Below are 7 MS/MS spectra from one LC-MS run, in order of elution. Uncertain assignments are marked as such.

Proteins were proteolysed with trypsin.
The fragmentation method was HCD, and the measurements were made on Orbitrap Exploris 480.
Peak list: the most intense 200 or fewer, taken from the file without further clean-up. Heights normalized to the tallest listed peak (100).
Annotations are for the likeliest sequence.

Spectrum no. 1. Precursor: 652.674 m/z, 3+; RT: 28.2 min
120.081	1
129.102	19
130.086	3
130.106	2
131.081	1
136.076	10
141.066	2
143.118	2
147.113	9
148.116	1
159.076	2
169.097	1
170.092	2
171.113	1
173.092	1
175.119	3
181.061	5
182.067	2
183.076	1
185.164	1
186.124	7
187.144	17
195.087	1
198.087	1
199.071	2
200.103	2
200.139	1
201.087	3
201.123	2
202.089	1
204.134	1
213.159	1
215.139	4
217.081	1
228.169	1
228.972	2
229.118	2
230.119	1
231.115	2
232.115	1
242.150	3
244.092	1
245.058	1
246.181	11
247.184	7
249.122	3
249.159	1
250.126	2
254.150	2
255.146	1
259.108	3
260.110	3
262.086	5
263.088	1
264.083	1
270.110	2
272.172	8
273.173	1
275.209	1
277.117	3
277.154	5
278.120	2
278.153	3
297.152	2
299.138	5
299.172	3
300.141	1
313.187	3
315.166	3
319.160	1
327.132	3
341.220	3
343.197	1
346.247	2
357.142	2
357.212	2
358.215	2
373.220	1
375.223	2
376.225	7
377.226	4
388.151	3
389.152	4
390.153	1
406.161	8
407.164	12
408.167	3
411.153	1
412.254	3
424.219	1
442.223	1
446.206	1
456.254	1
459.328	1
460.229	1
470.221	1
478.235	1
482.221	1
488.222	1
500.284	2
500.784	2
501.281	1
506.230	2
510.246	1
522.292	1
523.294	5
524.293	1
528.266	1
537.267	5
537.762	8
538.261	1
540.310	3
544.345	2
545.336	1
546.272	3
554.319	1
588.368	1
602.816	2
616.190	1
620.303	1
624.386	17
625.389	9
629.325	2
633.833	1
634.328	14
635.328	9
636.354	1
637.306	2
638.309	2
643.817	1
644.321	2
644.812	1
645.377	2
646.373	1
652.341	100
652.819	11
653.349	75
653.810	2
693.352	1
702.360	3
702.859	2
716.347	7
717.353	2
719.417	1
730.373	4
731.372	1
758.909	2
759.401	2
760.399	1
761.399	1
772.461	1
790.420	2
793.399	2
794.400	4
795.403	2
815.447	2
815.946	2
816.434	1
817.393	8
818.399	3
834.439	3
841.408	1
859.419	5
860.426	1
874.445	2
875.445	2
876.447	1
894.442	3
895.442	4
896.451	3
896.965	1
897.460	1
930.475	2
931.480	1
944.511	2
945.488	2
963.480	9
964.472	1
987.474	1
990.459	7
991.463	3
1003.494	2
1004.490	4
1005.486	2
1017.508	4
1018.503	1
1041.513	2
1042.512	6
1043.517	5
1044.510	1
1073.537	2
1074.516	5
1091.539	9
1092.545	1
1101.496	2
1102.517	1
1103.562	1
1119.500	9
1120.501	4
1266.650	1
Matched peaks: 129.102 y1-H2O, 130.086 y1-NH3, 130.106 y1-H2O isotope, 136.076 imm Y, 147.113 y1, 148.116 y1 isotope, 200.139 y3-NH3++, 299.138 a2, 300.141 a2 isotope, 327.132 b2, 633.833 y11++, 693.352 y12-H2O++, 702.360 y12++, 702.859 y12++ isotope, 758.909 y13++, 772.461 y6, 815.447 y14++, 815.946 y14++ isotope, 896.965 y15++, 897.460 y15++ isotope, 944.511 y8, 1266.650 y11
Candidate: YYIIHGHQGDIDQLRK, probability 55%

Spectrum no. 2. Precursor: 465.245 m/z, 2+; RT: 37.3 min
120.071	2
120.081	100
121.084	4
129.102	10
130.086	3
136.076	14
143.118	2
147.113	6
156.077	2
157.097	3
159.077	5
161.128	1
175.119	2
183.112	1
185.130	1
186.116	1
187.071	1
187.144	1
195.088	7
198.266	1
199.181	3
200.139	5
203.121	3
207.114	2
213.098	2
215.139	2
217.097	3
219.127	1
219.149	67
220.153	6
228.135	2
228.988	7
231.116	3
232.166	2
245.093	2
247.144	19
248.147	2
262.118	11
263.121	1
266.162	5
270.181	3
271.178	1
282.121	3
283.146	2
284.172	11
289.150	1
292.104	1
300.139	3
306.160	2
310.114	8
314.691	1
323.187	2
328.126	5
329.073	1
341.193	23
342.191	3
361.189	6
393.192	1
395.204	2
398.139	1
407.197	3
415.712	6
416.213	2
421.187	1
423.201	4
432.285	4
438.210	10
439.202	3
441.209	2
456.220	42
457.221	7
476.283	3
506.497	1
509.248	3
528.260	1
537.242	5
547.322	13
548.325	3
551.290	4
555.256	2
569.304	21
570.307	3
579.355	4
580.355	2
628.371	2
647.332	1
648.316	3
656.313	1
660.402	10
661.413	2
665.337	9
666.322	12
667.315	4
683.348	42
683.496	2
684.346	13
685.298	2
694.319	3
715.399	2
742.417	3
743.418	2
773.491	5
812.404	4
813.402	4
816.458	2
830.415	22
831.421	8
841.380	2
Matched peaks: 120.081 imm F, 121.084 imm F isotope, 129.102 y1-H2O, 130.086 y1-NH3, 136.076 imm Y, 147.113 y1, 219.149 a2, 220.153 a2 isotope, 247.144 b2, 248.147 b2 isotope, 407.197 y6-NH3++, 415.712 y6++, 416.213 y6++ isotope, 441.209 y3, 537.242 internal ELMY, 665.337 y5-H2O, 666.322 y5-NH3, 683.348 y5, 684.346 y5 isotope, 812.404 y6-H2O, 813.402 y6-H2O isotope, 830.415 y6, 831.421 y6 isotope
Candidate: VFELMYK, probability 25%

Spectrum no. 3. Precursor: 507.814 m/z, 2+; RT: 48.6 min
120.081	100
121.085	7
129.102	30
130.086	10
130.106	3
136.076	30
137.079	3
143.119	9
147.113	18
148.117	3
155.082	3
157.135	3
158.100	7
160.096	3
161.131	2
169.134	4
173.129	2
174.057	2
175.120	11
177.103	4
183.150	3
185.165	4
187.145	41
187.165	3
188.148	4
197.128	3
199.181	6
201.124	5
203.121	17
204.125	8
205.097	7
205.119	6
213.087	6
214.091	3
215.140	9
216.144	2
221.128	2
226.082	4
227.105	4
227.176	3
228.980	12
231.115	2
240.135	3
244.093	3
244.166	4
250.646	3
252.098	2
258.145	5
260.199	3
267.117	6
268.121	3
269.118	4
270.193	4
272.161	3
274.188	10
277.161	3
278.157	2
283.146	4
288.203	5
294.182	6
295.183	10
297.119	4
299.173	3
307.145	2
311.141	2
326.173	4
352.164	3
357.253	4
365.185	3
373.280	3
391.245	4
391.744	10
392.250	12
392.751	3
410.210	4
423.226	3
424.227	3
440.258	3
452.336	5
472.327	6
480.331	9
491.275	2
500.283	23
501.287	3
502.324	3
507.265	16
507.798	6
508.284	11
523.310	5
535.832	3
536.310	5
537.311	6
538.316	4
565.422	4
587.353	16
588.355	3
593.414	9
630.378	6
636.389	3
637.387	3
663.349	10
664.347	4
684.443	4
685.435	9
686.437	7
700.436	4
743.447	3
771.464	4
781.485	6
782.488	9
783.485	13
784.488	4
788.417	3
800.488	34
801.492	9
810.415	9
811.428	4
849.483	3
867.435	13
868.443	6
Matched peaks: nothing assigned
Candidate: no confident match

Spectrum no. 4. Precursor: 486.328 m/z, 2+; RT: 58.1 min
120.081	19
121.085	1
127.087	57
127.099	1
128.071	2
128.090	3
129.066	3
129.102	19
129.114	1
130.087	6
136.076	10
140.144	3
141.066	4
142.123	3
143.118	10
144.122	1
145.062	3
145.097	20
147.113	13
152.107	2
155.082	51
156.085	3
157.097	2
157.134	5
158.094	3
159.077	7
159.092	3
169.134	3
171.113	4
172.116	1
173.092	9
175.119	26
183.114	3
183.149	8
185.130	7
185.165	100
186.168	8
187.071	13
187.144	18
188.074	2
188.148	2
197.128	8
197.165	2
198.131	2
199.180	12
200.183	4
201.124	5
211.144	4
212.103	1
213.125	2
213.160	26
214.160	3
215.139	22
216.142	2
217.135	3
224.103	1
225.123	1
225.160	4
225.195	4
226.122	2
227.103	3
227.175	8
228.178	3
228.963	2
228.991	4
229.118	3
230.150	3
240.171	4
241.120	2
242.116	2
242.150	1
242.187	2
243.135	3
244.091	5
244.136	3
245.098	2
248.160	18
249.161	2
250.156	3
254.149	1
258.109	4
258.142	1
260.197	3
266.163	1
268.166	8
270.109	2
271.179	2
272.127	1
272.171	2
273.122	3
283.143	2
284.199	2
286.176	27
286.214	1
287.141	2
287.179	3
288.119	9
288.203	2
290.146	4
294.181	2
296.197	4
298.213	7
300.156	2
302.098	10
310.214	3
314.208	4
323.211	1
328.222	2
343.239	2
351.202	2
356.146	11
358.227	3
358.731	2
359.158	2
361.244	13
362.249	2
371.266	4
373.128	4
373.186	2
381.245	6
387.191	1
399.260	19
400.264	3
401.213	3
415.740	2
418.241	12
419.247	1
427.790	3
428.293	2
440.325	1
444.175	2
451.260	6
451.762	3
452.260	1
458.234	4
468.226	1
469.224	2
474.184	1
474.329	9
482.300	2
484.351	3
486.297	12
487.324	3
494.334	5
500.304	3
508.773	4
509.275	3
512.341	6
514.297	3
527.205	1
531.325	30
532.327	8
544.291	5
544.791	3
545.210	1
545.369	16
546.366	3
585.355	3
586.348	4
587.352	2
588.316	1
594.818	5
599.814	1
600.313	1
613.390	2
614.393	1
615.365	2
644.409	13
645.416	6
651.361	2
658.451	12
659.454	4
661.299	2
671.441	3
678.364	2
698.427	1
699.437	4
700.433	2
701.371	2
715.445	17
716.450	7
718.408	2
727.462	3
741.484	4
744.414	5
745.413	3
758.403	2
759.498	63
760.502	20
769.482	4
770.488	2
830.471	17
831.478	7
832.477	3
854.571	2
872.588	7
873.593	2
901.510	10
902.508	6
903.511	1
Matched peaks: 129.102 y1-H2O, 130.087 y1-NH3, 147.113 y1, 185.165 a2, 186.168 a2 isotope, 213.160 b2, 230.150 y2-H2O, 248.160 y2, 249.161 y2 isotope, 268.166 internal TLA-H2O, 286.176 internal TLA, 286.214 a3, 287.179 internal TLA isotope, 296.197 b3-H2O, 298.213 internal LAL, 310.214 internal LTL-H2O, 314.208 b3, 328.222 internal LTL, 361.244 y3, 362.249 y3 isotope, 399.260 internal LTLA, 400.264 internal LTLA isotope, 427.790 y8-H2O++, 428.293 y8-H2O++ isotope, 474.329 y4, 545.369 y5, 658.451 y6, 659.454 y6 isotope, 741.484 y7-H2O, 759.498 y7, 760.502 y7 isotope, 854.571 y8-H2O, 872.588 y8, 873.593 y8 isotope
Candidate: VLTLALLTK, probability 99%

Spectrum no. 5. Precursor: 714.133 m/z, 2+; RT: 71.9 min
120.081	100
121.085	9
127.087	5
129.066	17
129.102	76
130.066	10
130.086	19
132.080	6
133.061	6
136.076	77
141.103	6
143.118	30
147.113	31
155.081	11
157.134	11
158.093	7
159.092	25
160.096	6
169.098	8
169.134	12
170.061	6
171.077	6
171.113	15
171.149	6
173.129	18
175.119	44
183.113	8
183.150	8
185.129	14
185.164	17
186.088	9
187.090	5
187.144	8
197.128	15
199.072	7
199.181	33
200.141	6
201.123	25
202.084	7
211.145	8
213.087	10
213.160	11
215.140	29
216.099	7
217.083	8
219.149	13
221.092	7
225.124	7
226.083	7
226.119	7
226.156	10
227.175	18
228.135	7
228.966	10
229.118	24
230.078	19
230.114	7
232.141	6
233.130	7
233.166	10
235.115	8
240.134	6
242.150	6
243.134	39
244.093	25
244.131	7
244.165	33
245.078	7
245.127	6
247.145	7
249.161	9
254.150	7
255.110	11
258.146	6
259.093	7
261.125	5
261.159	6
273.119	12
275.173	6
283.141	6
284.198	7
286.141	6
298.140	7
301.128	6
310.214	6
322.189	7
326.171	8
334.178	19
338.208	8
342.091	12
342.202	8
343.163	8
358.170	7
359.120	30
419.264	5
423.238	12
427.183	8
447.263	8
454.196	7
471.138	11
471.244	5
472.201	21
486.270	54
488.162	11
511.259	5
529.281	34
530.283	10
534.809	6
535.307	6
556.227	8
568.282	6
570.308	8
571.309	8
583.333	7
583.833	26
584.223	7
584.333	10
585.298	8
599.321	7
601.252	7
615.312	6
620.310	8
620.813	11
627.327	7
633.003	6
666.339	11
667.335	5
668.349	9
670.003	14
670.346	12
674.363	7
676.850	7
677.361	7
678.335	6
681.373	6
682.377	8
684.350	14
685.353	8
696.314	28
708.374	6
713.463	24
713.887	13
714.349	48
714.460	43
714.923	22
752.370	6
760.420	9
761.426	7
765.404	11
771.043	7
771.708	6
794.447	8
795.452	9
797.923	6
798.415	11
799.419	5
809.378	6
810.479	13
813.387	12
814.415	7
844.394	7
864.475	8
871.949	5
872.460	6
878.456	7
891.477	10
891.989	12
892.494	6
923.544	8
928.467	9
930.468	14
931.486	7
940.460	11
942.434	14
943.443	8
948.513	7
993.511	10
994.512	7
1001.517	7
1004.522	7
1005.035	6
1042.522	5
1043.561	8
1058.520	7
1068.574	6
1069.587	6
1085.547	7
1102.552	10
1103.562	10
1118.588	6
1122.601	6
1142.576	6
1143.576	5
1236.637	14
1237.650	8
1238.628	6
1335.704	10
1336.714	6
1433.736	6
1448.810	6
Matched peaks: nothing assigned
Candidate: not identified

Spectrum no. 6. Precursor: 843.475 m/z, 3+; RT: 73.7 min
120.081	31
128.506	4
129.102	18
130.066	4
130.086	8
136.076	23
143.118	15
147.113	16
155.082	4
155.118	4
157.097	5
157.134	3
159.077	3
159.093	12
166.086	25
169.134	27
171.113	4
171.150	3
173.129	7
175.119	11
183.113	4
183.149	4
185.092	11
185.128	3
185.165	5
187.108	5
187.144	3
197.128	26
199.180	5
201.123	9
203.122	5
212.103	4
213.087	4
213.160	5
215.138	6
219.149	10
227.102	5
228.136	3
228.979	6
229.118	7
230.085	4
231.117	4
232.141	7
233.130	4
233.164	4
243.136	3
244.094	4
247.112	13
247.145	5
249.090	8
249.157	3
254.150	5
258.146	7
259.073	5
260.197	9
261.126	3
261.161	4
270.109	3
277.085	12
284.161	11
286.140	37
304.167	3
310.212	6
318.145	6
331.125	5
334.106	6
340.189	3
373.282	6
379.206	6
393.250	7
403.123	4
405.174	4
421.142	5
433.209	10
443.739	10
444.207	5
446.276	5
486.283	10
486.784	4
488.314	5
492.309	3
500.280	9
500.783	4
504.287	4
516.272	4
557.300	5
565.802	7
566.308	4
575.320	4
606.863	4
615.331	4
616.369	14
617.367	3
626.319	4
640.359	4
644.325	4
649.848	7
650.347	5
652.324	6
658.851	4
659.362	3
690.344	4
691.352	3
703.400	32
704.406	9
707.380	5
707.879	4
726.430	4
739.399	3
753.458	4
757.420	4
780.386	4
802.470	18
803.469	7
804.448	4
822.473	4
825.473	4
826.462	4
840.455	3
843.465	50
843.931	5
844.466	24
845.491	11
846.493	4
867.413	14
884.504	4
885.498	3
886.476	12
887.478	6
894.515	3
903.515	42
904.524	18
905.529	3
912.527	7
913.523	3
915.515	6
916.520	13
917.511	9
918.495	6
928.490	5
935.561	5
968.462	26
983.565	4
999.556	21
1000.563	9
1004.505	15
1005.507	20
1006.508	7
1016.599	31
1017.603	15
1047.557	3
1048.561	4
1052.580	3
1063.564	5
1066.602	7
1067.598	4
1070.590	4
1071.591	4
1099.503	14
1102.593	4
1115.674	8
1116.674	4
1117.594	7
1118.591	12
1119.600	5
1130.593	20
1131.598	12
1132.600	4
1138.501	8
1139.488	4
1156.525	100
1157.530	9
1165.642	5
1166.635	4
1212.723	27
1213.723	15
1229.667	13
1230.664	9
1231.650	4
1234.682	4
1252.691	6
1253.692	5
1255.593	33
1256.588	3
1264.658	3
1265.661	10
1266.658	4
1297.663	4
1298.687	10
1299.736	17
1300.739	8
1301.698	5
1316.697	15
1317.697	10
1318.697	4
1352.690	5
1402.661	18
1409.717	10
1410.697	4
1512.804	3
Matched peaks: nothing assigned
Candidate: unidentified
Part of the spectrum fits: M(+15.99)EGSFISNLDEWIK, 2+, precursor 842.90. Ions: 147.113 y1, 260.197 y2, 277.085 b2, 334.106 b3, 421.142 b4, 446.276 y3, 575.320 y4, 690.344 y5, 1004.505 y8, 1117.594 y9, 1264.658 y10

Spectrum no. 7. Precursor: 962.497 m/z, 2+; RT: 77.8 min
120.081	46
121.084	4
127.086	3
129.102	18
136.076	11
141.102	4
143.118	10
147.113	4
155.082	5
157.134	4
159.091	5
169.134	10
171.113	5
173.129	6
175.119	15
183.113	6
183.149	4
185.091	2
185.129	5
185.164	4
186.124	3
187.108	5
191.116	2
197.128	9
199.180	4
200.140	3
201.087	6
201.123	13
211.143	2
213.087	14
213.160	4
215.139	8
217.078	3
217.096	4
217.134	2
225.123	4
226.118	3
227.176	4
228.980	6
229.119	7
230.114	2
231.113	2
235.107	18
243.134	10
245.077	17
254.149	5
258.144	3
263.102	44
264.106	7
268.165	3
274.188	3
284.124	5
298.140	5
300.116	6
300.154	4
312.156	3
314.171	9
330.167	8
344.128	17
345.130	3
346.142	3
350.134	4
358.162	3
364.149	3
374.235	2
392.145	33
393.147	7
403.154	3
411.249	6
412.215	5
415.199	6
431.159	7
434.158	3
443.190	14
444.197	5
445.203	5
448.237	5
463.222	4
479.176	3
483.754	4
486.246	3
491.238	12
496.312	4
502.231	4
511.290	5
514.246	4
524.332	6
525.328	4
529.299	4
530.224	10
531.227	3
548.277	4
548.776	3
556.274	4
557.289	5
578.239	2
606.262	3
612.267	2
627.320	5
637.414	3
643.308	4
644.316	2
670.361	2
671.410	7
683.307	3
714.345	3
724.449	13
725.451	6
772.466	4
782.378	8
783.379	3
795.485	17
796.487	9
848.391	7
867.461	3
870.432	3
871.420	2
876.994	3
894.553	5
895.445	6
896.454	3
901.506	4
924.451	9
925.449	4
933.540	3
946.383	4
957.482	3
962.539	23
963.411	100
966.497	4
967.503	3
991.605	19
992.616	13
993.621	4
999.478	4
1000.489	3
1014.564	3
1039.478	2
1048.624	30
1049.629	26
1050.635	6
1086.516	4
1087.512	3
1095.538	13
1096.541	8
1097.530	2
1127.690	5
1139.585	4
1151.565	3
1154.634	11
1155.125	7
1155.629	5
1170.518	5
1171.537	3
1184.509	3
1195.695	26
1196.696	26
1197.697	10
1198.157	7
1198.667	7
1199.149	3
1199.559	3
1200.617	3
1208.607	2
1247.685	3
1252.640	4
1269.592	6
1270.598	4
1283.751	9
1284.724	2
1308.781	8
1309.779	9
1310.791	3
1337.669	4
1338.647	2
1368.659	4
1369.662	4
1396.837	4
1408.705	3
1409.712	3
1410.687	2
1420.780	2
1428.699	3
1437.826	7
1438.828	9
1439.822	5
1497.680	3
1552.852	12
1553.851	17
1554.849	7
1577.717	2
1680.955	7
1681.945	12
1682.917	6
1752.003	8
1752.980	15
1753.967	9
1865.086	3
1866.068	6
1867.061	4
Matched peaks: 120.081 imm F, 121.084 imm F isotope, 129.102 y1-H2O, 147.113 y1, 173.129 a2, 183.113 b2-H2O, 200.140 y2-H2O, 201.123 b2, 312.156 b3-H2O, 330.167 b3, 448.237 y4, 924.451 y8, 925.449 y8 isotope, 1039.478 y9, 1170.518 y10, 1269.592 y11, 1270.598 y11 isotope, 1368.659 y12, 1369.662 y12 isotope
Candidate: SLELLVVMDPFMTETAK, probability 60%